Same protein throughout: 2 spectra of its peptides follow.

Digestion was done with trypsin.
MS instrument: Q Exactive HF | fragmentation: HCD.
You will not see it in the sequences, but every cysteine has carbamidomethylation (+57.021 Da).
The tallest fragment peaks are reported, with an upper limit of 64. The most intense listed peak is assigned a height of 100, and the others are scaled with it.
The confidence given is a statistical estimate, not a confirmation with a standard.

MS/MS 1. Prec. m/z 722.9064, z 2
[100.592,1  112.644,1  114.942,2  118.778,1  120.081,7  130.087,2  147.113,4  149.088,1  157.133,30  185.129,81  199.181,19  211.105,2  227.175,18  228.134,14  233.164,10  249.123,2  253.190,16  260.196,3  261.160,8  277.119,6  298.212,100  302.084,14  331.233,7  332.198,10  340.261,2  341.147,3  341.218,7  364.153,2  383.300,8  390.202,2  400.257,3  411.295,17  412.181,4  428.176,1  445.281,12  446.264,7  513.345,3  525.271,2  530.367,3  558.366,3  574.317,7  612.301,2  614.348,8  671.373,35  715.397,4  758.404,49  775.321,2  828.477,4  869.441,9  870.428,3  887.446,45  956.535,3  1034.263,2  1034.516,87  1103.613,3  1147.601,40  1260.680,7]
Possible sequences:
1. ALLLFESPQDALK (confident, 99%)
Fragment ions: y1 +K (147.113), y2 +L (260.196), y3 +A (331.233), y4 +D (446.264), y5 +Q (574.317), y6 +P (671.373), y7 +S (758.404), y8 +E (887.446), y9 +F (1034.516), y10 +L (1147.601), y11 +L (1260.680), b2 +AL (185.129), b3 +L (298.212), b4 +L (411.295), b5 +F (558.366), y1-NH3 (130.087), y8-H2O (869.441), y8-NH3 (870.428), a2 (157.133), a4 (383.300), a5 (530.367), LL-CO internal (199.181), LL internal (227.175), LF-CO internal (233.164), FE-CO internal (249.123), LF internal (261.160), FE internal (277.119), LLL internal (340.261), PQD internal (341.147), FES internal (364.153), LFE internal (390.202), PQDA internal (412.181), SPQD internal (428.176), immonium F (120.081)

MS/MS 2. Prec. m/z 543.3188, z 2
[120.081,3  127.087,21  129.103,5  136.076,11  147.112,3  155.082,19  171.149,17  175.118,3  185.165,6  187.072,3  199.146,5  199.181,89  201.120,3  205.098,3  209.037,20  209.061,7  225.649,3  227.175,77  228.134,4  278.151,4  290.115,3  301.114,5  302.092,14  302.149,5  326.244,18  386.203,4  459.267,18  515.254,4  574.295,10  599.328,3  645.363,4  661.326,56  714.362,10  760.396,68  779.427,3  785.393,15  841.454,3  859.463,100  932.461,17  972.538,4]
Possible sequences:
1. IIVVSDNVAR (confident, 99%)
Fragment ions: y1 +R (175.118), y4 +NVA (459.267), y5 +D (574.295), y6 +S (661.326), y7 +V (760.396), y8 +V (859.463), y9 +I (972.538), b2 +II (227.175), b3 +V (326.244), y8-H2O (841.454), a2 (199.181), VV-CO internal (171.149), VV internal (199.146)
Likely also present: GPFADAHLMK (2+), giving y1 (147.112), b2 (155.082), y2 (278.151), b3 (302.149), y6 (714.362), y7 (785.393), y8 (932.461)

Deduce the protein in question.
PTS system mannose-specific EIIAB component (BSQ49_11165, A0A3Q8CAH5, Liquorilactobacillus hordei).

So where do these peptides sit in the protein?
IIVVSDNVAR (184-193), ALLLFESPQDALK (234-246).

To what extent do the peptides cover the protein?
The covered part amounts to 23 of 323 residues (7%).